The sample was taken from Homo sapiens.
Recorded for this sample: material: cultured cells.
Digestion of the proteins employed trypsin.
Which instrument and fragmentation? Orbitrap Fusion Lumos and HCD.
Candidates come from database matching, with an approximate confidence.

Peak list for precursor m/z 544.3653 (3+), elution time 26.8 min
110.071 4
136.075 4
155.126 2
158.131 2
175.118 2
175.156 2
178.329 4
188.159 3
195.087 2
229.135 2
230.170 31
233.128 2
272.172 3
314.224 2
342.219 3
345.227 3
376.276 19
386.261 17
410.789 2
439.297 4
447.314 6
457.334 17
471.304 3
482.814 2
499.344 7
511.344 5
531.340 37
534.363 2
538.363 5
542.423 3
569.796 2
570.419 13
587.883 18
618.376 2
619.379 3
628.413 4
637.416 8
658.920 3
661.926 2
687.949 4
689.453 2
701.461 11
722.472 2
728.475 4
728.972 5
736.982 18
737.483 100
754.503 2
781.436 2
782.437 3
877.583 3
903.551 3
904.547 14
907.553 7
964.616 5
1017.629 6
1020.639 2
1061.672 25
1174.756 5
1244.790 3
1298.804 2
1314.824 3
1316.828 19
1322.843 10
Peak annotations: 230.170: intact tag, 376.276: y1+, 410.789: y3++, 439.297: y4++, 457.334: b2+, 482.814: y5++, 511.344: y8+++, 531.340: y6++, 538.363: precursor-H2O+++, 542.423: a3+, 570.419: b3+, 587.883: y7++, 628.413: b8++, 737.483: b5-NH3+, 754.503: b5+, 877.583: y4+, 964.616: y5+, 1061.672: y6+, 1174.756: y7+
Proposed sequence: VK(tmt)LPSGSK(tmt)K(tmt), probability 99%
Theoretical neutral mass: 1630.0750 Da | Precursor error: -0.6 ppm | Explained intensity: 58% | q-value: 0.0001 | Neutral mass: 1630.074 Da | Residues whose order the peaks leave open: S7-K8